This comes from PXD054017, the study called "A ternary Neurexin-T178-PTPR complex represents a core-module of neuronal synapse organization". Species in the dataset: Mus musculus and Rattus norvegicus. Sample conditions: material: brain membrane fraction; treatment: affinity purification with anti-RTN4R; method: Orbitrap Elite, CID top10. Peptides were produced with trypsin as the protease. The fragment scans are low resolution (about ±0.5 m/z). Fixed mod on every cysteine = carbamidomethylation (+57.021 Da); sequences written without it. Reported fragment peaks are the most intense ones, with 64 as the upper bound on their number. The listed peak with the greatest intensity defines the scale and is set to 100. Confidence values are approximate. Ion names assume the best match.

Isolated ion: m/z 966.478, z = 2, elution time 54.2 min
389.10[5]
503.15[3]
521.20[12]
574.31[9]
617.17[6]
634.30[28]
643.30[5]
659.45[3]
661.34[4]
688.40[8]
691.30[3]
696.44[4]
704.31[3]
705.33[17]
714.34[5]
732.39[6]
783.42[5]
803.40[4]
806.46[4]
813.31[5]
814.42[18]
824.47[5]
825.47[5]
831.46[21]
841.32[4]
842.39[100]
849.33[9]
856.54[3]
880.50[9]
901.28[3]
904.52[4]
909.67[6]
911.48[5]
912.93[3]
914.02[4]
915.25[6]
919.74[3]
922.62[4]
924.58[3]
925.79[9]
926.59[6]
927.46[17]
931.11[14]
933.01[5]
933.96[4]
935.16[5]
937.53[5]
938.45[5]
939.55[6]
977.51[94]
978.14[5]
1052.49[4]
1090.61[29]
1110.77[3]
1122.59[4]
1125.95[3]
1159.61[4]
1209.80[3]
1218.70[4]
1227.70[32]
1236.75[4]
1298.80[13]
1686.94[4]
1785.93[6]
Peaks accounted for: -
What it could be: no peptide assigned
Measured neutral mass: 1930.941 Da